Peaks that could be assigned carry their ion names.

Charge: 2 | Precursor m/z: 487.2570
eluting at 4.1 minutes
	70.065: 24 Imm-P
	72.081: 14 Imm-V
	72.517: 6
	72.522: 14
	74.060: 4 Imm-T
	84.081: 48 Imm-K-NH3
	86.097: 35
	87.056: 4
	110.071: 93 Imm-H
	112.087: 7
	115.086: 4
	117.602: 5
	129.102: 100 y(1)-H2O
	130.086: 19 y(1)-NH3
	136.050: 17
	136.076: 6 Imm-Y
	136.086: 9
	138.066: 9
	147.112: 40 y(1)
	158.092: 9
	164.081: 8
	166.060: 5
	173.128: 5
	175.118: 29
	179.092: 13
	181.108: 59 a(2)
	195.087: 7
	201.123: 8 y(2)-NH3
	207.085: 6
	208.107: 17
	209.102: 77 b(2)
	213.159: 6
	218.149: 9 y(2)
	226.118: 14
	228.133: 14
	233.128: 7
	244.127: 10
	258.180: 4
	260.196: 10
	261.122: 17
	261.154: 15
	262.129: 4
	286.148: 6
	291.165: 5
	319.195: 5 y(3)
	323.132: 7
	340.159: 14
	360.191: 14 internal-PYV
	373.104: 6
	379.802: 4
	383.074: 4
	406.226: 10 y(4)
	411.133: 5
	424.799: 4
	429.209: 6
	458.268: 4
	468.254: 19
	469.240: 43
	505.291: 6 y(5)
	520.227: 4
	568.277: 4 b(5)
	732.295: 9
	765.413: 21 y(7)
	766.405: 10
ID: HAPYVSTAK [99%]
Mods: none | Chemical formula: C44H68N12O13 | Calculated monoisotopic mass: 972.5029 Da | Mass error: -3.5 ppm | Cleavages seen: 6 of 8 | Order not fixed by the main ion series: H1-A2, P3-Y4

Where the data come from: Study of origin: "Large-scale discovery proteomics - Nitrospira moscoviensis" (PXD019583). Species of origin: Nitrospira moscoviensis. Sample details: run type: fraction series; strain: M-1; genome: NZ_CP011801.1; material: cells; medium: NOB mineral salts medium with nitrite; setting: membrane bioreactor, steady state; extract: soluble protein fraction, high pH reversed-phase fractionated; fraction: high pH fraction 2. Protease: trypsin. Instrument of acquisition: Q Exactive.